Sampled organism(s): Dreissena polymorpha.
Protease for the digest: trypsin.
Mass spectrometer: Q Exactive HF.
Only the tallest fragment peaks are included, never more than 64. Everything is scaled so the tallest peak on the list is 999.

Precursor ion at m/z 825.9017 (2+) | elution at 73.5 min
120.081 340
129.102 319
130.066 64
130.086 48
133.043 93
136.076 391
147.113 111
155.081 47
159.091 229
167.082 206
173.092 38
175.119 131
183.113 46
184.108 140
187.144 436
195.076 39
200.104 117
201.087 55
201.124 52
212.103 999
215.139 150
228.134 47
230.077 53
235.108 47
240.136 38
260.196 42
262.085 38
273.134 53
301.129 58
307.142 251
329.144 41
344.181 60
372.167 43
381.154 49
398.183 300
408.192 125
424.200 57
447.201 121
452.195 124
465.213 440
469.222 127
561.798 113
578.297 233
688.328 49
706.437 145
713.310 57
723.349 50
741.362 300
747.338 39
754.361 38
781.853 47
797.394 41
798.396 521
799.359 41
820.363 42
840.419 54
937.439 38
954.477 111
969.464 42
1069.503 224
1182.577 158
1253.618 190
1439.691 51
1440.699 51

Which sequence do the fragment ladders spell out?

Neutral precursor mass: 1649.789 Da, from m/z 825.9017 at charge 2+.

From the C-terminus, the y series, with water plus one proton (19.018) as its origin:
y1 147.113: +128.095 = K
y2 307.142: +160.029 = C(+57.02)
y3 408.192: +101.050 = T
y4 465.213: +57.021 = G
y5 578.297: +113.084 = L/I
y6 741.362: +163.065 = Y
y7 840.419: +99.057 = V
y8 954.477: +114.058 = N
y9 1069.503: +115.026 = D
y10 1182.577: +113.074 = L/I
y11 1253.618: +71.041 = A
y12 1439.691: +186.073 = W
Delta mass, final y ion to intact peptide (MH+): 211.11 = a gap that could be N + P

b ions read from the N-terminal end; the starting point is a proton (1.007):
b2 212.103: +211.096 = a gap that could be N + P
b3 398.183: +186.080 = W
b4 469.222: +71.039 = A

Reading, N- to C-terminus: [211.096]WALDNVYLGTC(cam)K (unresolved stretches are given as masses). L is written for L/I.

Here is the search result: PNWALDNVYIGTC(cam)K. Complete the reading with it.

Gap 211.096 -> PN (211.096)
Total: 1649.787 Da calculated, 1649.789 Da from the precursor.

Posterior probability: 99%
Fragment assignments:
147.113,y1 +K
307.142,y2 +C(cam)
408.192,y3 +T
465.213,y4 +G
578.297,y5 +I
741.362,y6 +Y
840.419,y7 +V
954.477,y8 +N
1069.503,y9 +D
1182.577,y10 +L
1253.618,y11 +A
1439.691,y12 +W
212.103,b2 +PN
398.183,b3 +W
469.222,b4 +A
129.102,y1-18
130.086,y1-17
447.201,y4-18
723.349,y6-18
937.439,y8-17
195.076,b2-17
381.154,b3-17
452.195,b4-17
184.108,a2
230.077,internal-DN
262.085,internal-TC(cam)
273.134,internal-NW-28
301.129,internal-NW
329.144,internal-DNV
372.167,internal-NWA
133.043,imm C(cam)
136.076,imm Y
159.091,imm W
1440.699,y12 M+1